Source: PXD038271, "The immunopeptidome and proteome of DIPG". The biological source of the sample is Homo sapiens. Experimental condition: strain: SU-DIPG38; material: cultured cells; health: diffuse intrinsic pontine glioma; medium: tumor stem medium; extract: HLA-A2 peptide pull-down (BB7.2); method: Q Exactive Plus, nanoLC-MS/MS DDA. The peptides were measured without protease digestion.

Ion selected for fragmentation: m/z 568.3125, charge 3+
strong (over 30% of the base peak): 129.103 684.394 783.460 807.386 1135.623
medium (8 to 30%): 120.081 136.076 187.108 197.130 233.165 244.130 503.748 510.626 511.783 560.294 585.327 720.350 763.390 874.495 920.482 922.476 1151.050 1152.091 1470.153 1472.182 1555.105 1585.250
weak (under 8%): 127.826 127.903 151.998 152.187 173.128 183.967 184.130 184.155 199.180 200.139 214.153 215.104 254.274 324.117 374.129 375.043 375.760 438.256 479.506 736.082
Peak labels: 374.129 = SGDN internal, 585.327 = b5, 684.394 = b6, 720.350 = y7, 783.460 = b7, 807.386 = y8, 920.482 = y9
Possible sequences:
1) KVDEIVVLSGDNSKVT, probable
Chemical formula: C73H127N19O27; Cleavages seen: 5 of 15; Source protein: Flotillin-2 (FLOT2, Q14254); Order not shown by the fragments: K1-I5, G10-T16